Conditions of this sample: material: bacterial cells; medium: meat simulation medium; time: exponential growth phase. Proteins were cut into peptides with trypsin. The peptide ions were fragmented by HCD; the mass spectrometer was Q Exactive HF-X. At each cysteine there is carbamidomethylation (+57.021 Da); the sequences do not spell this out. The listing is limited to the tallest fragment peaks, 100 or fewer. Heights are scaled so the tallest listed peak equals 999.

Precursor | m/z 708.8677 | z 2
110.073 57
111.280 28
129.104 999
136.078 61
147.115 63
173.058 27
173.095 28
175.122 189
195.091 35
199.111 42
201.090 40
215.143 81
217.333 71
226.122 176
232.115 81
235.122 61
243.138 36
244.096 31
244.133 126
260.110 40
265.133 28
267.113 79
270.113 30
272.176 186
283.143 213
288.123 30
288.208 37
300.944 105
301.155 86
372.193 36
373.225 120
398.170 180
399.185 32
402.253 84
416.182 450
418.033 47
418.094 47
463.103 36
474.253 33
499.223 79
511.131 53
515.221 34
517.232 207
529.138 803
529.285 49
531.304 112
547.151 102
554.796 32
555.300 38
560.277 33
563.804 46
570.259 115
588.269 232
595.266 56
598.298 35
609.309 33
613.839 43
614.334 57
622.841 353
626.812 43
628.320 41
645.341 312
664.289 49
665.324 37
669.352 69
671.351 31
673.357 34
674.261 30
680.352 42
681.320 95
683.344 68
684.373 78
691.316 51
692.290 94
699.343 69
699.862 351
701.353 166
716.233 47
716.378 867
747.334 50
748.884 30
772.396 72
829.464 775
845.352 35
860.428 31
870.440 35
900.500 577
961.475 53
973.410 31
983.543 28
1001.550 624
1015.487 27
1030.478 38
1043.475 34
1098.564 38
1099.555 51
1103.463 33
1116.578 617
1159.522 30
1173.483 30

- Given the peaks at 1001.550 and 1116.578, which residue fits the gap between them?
  Measured gap 115.028 versus residue mass 115.027: a match to aspartate (D).

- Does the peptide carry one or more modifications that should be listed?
  No, none.

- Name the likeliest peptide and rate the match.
  1) GDKDTALANENIR 0.99

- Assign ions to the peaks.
  y(1) = 175.122, y(2) = 288.208, y(3) = 402.253, y(5) = 645.341, y(6) = 716.378, y(7) = 829.464, y(8) = 900.500, y(9) = 1001.550, y(10) = 1116.578, y(11)(2+) = 622.841, y(12)(2+) = 680.352, b(2) = 173.058, b(3) = 301.155, b(4) = 416.182, b(5) = 517.232, b(6) = 588.269, b(7) = 701.353, b(8) = 772.396, b(10) = 1015.487, y(5)-17 = 628.320, y(6)-17 = 699.343, y(9)-18 = 983.543, y(10)-18 = 1098.564, y(10)-17 = 1099.555, y(11)-18(2+) = 613.839, y(11)-17(2+) = 614.334, y(12)-18(2+) = 671.351, b(3)-18 = 283.143, b(4)-18 = 398.170, b(5)-18 = 499.223, b(6)-18 = 570.259, b(7)-18 = 683.344, a(6) = 560.277, a(7) = 673.357, parent-18(2+) = 699.862, int TA = 173.095, int NE = 244.096, int DK = 244.133, int DTA-18 = 270.113, int DTA = 288.123

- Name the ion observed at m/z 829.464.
  m/z 829.464 is due to y(7), that is, the last 7 residues (LANENIR), charge 1+.

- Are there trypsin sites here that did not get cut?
  1 skipped, after K3.